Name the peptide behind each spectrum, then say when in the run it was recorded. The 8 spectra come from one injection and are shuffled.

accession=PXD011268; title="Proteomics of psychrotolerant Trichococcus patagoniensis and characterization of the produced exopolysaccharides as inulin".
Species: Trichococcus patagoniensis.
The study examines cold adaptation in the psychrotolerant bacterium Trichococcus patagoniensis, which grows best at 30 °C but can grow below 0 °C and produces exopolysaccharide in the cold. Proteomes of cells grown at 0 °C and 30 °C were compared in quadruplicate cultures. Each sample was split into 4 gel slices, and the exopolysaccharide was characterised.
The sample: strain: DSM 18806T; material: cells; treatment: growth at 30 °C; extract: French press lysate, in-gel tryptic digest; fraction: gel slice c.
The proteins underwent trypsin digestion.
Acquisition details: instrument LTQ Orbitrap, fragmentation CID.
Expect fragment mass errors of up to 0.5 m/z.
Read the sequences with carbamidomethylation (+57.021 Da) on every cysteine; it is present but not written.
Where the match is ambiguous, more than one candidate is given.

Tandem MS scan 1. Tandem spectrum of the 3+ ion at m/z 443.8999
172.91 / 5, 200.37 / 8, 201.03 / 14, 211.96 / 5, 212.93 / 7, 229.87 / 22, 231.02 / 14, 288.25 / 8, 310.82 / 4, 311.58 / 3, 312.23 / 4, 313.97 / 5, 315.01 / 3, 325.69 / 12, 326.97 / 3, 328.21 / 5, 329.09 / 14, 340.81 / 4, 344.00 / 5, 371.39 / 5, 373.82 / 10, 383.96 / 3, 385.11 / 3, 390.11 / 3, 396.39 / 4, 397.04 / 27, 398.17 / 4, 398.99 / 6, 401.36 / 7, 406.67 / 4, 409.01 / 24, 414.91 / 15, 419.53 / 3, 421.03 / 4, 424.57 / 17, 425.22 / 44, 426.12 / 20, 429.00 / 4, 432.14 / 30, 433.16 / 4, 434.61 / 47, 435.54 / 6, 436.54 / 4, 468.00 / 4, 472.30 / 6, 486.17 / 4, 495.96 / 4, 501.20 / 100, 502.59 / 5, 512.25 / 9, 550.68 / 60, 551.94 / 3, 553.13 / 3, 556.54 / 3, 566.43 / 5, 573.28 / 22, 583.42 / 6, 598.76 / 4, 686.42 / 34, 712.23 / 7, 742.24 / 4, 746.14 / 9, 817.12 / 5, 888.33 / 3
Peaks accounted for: 746.14 y6, 373.82 y6²⁺, 409.01 y7²⁺ +A, 888.33 y8 +A, 501.20 y9²⁺ +L, 550.68 y10²⁺ +V, 229.87 b2 +DN, 329.09 b3 +V, 211.96 b2-H2O, 212.93 b2-NH3
Proposed peptides:
1. DNVLAAYEHAVK (prob. 0.99)
Retention time: 31.2 min

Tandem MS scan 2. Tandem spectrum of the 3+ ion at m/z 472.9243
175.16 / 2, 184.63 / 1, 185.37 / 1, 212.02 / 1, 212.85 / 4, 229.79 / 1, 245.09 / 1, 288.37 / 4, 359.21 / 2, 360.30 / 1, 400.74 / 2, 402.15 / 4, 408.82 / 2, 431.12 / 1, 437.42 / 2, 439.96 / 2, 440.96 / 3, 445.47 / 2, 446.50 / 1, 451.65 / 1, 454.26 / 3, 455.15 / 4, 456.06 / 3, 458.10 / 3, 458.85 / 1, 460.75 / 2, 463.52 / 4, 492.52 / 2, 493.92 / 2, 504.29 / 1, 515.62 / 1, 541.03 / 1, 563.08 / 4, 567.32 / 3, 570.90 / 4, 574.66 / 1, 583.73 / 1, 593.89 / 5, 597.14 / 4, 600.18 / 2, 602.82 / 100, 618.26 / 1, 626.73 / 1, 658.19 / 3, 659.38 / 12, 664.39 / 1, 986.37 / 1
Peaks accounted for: 567.32 y10²⁺, 602.82 y11²⁺ +A, 659.38 y12²⁺ +L, 439.96 y12³⁺, 455.15 y4-H2O, 593.89 y11-H2O²⁺
Proposed peptides:
1. VLAM[Oxidation]LGSQKNPSR (prob. 0.90)
Retention time: 15.2 min

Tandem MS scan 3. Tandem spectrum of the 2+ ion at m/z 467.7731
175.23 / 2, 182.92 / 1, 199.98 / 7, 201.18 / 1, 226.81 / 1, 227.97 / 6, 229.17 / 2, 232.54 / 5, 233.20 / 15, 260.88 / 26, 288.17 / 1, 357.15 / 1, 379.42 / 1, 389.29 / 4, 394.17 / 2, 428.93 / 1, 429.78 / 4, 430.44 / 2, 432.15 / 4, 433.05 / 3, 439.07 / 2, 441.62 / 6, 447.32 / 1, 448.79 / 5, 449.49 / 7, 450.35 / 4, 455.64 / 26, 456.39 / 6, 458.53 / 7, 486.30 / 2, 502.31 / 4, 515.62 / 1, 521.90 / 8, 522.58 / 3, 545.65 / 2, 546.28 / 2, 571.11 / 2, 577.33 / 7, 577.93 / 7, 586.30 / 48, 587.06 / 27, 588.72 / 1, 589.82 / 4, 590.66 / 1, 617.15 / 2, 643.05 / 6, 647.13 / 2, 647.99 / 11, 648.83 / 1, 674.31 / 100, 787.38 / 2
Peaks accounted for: 389.29 y3 +TIR, 502.31 y4 +I, 674.31 y6 +GD, 260.88 b2 +FI, 233.20 a2
Proposed peptides:
1. FIGDITIR (prob. 0.99)
Retention time: 32.3 min

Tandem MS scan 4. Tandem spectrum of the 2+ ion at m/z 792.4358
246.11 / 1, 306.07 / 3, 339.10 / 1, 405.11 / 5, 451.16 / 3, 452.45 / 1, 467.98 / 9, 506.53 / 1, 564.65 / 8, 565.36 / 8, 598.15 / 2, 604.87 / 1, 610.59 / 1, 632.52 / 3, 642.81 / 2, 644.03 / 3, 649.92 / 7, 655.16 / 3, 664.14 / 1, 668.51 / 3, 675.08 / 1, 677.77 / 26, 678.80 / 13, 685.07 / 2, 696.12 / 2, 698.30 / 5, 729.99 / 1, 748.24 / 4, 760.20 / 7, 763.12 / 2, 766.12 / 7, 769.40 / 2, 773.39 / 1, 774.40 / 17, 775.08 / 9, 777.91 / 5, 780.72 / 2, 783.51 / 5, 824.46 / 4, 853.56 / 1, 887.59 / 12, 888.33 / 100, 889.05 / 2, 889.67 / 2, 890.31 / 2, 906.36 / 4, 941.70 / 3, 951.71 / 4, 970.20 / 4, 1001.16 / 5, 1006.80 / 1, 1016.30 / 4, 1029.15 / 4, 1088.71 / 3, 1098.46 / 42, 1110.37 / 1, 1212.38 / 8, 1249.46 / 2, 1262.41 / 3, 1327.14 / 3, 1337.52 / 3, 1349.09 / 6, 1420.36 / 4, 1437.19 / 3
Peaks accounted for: 888.33 y8, 1098.46 y10 +PI, 1212.38 y11 +N, 906.36 b8, 774.40 y7-NH3, 467.98 b4-H2O, 775.08 b7-H2O, 1262.41 b11-NH3
Proposed peptides:
1. EQNNPIPILM[Oxidation]LSAK (prob. 0.90)
Retention time: 39.3 min

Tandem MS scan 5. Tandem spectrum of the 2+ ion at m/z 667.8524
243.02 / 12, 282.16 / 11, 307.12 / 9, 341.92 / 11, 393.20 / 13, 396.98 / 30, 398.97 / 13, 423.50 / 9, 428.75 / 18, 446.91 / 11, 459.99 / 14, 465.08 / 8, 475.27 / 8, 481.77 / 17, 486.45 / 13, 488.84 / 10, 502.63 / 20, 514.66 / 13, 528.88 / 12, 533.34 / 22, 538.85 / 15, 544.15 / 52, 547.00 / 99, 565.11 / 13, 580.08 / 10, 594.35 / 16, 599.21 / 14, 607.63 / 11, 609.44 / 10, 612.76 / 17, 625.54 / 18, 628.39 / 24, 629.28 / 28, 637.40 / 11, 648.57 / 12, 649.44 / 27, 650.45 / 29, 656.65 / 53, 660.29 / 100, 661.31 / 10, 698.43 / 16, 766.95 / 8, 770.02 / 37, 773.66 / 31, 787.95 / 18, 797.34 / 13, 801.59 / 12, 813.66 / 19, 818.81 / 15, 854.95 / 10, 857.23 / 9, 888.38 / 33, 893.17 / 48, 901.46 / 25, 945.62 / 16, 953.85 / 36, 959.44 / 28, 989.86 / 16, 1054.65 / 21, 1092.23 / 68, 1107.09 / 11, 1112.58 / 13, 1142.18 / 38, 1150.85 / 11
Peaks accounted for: 459.99 y4, 547.00 y5 +S, 660.29 y6 +L, 888.38 y8 +DI, 1092.23 y10 +FG, 243.02 b2 +EL, 446.91 b4 +FG, 544.15 b5-H2O, 857.23 b8-H2O, 661.31 y6 13C
Proposed peptides:
1. ELFGDILSDGIR (prob. 0.99)
Retention time: 46.7 min

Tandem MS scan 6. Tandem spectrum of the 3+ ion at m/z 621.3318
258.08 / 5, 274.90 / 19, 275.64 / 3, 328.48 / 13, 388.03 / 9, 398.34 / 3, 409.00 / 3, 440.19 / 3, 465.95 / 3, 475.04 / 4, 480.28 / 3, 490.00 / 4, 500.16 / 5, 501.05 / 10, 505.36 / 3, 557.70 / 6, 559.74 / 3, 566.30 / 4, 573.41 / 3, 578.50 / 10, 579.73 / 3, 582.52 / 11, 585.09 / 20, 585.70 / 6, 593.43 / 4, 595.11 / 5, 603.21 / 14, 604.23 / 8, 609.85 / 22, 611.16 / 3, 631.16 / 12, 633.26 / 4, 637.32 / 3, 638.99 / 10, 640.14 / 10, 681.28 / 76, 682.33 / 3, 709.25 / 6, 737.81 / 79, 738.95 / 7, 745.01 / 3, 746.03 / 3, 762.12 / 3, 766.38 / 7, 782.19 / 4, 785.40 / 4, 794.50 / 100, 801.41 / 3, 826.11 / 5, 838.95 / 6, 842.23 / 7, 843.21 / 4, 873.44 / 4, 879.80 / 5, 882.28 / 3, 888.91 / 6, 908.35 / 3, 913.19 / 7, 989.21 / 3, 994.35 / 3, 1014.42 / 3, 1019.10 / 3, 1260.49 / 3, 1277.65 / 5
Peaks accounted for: 328.48 y6²⁺, 842.23 y7 +W, 582.52 y10²⁺ +HIA, 1260.49 y11 +P, 631.16 y11²⁺, 681.28 y12²⁺ +T, 737.81 y13²⁺ +I, 794.50 y14²⁺ +L, 274.90 b2 +NC, 388.03 b3 +L, 501.05 b4 +I, 475.04 b8²⁺, 638.99 b11²⁺ +AWA, 585.09 y5 or b5-NH3, 843.21 y7 13C
Proposed peptides:
1. NCLITPHIAWAPIEAR (prob. 0.99)
Retention time: 39.7 min

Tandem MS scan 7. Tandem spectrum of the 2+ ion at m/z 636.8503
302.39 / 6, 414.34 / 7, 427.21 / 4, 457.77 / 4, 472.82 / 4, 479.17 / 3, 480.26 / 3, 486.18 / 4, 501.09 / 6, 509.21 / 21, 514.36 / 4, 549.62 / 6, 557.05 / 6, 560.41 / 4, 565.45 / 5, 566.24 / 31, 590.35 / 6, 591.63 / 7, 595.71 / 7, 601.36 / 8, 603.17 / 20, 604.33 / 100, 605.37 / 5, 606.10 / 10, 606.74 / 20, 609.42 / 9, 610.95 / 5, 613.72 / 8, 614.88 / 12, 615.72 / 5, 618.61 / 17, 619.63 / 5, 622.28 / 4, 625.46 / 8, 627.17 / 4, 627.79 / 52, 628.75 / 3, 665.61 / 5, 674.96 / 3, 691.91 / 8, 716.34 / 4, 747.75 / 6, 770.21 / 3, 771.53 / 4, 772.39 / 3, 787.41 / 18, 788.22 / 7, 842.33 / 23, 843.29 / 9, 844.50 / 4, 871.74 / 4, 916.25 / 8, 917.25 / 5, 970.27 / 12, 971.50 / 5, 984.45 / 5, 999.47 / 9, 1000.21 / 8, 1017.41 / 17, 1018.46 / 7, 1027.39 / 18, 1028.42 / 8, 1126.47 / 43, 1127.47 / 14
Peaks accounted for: 716.34 y6, 787.41 y7 +A, 916.25 y8 +E, 1017.41 y9 +T, 509.21 y9²⁺, 566.24 y10²⁺ +I, 601.36 y11²⁺ +A, 486.18 b5, 842.33 b8 +ARE, 970.27 b9 +Q, 1027.39 b10 +G, 1126.47 b11 +V, 999.47 y9-H2O or a10, 627.79 parent-H2O²⁺, 788.22 y7 13C, 843.29 b8 13C, 917.25 y8 13C, 1018.46 y9 13C, 1028.42 b10 13C, 1127.47 b11 13C
Proposed peptides:
1. AAITEAREQGVK (prob. 0.99)
Retention time: 11.4 min

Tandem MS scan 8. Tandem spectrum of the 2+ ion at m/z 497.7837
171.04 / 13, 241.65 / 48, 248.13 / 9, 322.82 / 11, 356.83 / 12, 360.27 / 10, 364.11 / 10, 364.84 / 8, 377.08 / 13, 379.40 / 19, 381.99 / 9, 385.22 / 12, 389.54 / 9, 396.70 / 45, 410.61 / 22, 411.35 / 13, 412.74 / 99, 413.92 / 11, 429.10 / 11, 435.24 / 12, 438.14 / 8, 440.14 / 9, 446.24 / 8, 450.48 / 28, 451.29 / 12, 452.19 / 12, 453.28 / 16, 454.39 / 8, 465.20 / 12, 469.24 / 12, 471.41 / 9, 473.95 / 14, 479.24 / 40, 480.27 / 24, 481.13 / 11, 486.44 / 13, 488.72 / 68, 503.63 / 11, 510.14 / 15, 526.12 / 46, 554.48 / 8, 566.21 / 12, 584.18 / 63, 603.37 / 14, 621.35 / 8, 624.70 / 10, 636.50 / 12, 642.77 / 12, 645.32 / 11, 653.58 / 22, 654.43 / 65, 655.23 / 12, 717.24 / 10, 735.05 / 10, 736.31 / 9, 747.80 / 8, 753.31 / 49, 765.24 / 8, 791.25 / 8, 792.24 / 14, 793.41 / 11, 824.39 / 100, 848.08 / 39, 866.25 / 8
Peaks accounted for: 248.13 y2 +TK, 526.12 y4 +DY, 654.43 y5 +K, 753.31 y6 +V, 824.39 y7 +A, 412.74 y7²⁺, 171.04 b2 +GI, 469.24 b5 +AVK, 584.18 b6 +D, 736.31 y6-NH3, 566.21 b6-H2O, 488.72 parent-H2O²⁺, 655.23 y5 13C
Proposed peptides:
1. GIAVKDYTK (prob. 0.99)
Retention time: 15.5 min